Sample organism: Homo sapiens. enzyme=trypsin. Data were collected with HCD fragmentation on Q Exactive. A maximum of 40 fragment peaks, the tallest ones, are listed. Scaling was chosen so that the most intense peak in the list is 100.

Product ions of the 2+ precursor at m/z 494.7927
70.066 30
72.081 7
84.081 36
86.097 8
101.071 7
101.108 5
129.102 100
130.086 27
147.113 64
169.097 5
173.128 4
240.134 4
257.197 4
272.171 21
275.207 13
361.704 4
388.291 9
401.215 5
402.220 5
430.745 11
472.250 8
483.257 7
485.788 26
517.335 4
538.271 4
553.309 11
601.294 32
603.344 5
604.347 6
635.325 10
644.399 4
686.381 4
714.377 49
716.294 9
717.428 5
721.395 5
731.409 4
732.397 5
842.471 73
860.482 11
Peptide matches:
1. SIRDEIKK: 99%
PTMs: none; Calculated mass: 987.5713 Da; Precursor error: -0.5 ppm; Matched intensity: 72%; Bonds covered: 4 of 7; Source protein: Enhancer of mRNA-decapping protein 4 (EDC4, Q6P2E9); Position in protein: 1042-1049; Order not shown by the fragments: S1-D4
Marked peaks:
- 84.081: Imm-K-NH3
- 86.097: Imm-L/I
- 101.108: Imm-K
- 129.102: y1-H2O
- 130.086: y1-NH3
- 147.113: y1
- 173.128: a2
- 257.197: y2-H2O
- 275.207: y2
- 388.291: y3
- 472.250: b4
- 485.788: precursor-H2O^2
- 517.335: y4
- 601.294: b5
- 686.381: a6
- 714.377: b6
- 842.471: b7